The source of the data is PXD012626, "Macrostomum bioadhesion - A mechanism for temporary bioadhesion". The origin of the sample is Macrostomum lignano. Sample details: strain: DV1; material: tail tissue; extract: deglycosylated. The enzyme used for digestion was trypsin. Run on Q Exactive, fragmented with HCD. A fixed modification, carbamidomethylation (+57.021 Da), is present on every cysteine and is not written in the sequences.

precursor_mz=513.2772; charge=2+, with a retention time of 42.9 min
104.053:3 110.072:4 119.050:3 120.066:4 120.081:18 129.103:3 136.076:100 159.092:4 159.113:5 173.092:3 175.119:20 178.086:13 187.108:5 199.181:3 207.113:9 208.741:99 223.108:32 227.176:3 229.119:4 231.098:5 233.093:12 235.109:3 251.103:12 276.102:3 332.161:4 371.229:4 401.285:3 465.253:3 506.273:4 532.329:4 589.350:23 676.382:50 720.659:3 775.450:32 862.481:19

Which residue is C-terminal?
R, that is, arginine.

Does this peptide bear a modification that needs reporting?
Nope.

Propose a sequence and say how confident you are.
YSVSGMLLR - 99%

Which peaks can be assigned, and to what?
136.08 (Imm-Y), 676.38 (y(6)), 775.45 (y(7)), 223.11 (a(2)), 589.35 (y(5)), 175.12 (y(1)), 862.48 (y(8)), 251.10 (b(2)), 233.09 (b(2)-H2O), 159.11 (internal-SV-CO), 187.11 (internal-SV), 332.16 (b(3)-H2O), 532.33 (y(4)), 227.18 (internal-LL), 401.29 (y(3)), 104.05 (Imm-M), 276.10 (internal-SGM), 199.18 (internal-LL-CO)

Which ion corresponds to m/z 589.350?
Identity of m/z 589.350: y(5) - the last 5 residues (GMLLR), charge 1+.

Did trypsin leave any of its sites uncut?
It has none.

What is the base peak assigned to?
m/z 136.076 is assigned as Imm-Y, that is, the immonium ion of tyrosine.

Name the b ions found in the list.
b2.